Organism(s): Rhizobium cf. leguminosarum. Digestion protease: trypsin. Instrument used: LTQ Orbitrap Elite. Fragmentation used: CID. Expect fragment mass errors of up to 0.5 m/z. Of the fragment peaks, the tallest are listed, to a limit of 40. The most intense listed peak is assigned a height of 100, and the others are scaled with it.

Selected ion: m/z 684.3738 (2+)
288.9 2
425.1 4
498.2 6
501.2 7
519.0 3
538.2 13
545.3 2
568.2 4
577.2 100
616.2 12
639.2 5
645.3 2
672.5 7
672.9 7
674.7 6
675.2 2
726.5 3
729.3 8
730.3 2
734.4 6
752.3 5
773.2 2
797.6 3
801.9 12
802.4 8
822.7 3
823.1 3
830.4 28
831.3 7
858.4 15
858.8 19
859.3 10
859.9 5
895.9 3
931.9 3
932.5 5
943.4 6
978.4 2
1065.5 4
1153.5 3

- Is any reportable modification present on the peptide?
  No, none to report.

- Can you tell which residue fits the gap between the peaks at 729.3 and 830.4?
  For a gap of 101.1, the match is threonine (T), with residue mass 101.0.

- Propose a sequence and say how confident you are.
  * DVPLITIDPADAK, secure

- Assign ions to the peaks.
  {"b4": 425.1, "y5": 501.2, "b5": 538.2, "y11++": 577.2, "y6": 616.2, "b6": 639.2, "y7": 729.3, "y7 M+1": 730.3, "b7-H2O": 734.4, "b7": 752.3, "y8": 830.4, "y8 M+1": 831.3, "y9": 943.4, "y11": 1153.5}

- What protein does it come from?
  Ribonuclease R (rnr, A0A179BXD1, Rhizobium leguminosarum), residues 298 to 310 (other genes whose proteins hold it: 1).

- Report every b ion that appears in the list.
  b4, b5, b6 and b7.

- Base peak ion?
  m/z 577.2 is due to y11++, that is, the last 11 residues (PLITIDPADAK), charge 2+.